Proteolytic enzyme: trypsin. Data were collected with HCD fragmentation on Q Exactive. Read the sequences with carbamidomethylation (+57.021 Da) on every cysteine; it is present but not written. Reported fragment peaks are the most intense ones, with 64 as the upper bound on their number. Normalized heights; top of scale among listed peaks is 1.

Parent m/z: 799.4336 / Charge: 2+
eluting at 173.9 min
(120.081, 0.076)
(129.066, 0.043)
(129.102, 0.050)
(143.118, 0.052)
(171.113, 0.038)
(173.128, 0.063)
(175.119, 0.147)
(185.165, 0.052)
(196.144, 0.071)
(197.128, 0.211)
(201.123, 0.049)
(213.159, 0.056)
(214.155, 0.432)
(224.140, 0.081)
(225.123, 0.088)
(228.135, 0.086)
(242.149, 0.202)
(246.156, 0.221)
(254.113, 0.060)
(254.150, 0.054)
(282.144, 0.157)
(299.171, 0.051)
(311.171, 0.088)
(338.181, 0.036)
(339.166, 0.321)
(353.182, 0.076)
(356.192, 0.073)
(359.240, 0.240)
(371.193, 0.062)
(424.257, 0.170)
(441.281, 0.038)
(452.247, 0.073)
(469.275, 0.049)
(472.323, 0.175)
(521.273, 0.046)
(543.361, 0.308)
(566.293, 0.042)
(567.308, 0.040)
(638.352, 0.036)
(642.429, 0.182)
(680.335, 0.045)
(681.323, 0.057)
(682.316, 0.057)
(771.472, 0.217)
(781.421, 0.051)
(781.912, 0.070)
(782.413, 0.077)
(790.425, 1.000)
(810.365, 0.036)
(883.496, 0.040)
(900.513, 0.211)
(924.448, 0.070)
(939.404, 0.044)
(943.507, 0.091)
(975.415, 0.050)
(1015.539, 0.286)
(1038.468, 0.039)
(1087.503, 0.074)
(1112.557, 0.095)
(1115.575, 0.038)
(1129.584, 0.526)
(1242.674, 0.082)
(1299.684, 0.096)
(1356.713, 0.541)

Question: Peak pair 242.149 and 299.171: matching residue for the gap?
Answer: For a gap of 57.022, the match is glycine (G), with residue mass 57.021.

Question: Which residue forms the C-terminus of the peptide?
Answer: Residue: arginine (R).

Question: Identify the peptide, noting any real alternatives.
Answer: QLGGLNDEEVALLAR
Estimated probability: 99%

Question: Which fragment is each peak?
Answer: 790.425 [p-H2O++] | 1356.713 [y13+] | 1129.584 [y10+] | 214.155 [a2+] | 339.166 [b4-NH3+] | 543.361 [y5+] | 1015.539 [y9+] | 359.240 [y3+] | 246.156 [y2+] | 771.472 [y7+] | 900.513 [y8+] | 242.149 [b2+] | 642.429 [y6+] | 472.323 [y4+] | 282.144 [b3-NH3+] | 175.119 [y1+] | 1299.684 [y12+] | 1112.557 [y10-NH3+] | 225.123 [b2-NH3+] | 228.135 [LN internal] | 1242.674 [y11+] | 224.140 [b2-H2O+] | 452.247 [b5-NH3+] | 356.192 [b4+] | 681.323 [b7-NH3+] | 143.118 [LG-CO internal] | 299.171 [b3+] | 469.275 [b5+] | 680.335 [b7-H2O+] | 939.404 [b9-NH3+] | 566.293 [b6-NH3+] | 883.496 [y8-NH3+] | 1038.468 [b10-NH3+] | 171.113 [LG internal] | 441.281 [a5+] | 338.181 [b4-H2O+] | 810.365 [b8-NH3+]

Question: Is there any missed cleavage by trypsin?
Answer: No missed cleavages.

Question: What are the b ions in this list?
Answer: b2, b3, b4 and b5.

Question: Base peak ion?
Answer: m/z 790.425: p-H2O++, the whole peptide after loss of water.